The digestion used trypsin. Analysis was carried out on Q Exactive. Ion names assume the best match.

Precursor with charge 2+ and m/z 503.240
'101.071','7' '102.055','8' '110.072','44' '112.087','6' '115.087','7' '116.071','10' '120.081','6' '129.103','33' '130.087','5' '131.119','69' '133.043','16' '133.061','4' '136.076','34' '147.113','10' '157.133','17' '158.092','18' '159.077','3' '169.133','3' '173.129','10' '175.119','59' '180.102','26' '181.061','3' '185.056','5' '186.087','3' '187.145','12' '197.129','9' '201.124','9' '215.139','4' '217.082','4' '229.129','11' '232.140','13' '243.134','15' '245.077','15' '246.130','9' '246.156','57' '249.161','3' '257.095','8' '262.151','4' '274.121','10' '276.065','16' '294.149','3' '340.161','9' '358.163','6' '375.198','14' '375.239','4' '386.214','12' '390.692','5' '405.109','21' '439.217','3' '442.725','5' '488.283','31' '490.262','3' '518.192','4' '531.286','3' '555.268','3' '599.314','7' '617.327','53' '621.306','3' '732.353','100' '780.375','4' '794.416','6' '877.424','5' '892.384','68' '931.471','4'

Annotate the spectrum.
mz,ion
175.119,y1 +R
246.156,y2 +A
375.198,y3 +E
488.283,y4 +I
617.327,y5 +E
732.353,y6 +D
892.384,y7 +C[+57.0215]
274.121,b2 +LC[+57.0215]
518.192,b4 +DE
158.092,y1-17
229.129,y2-17
599.314,y5-18
358.163,y6-17^2
246.130,a2
215.139,int EI-28
217.082,int DE-28
243.134,int EI
245.077,int DE
276.065,int C[+57.0215]D
405.109,int C[+57.0215]DE
102.055,imm E
112.087,imm R-17
133.043,imm C(cam)

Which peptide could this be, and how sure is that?
LC[+57.0215]DEIEAR, firm, 99%

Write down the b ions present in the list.
b2 and b4.

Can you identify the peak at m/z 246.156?
m/z 246.156 is assigned as y2, that is, the last 2 residues (AR), charge 1+.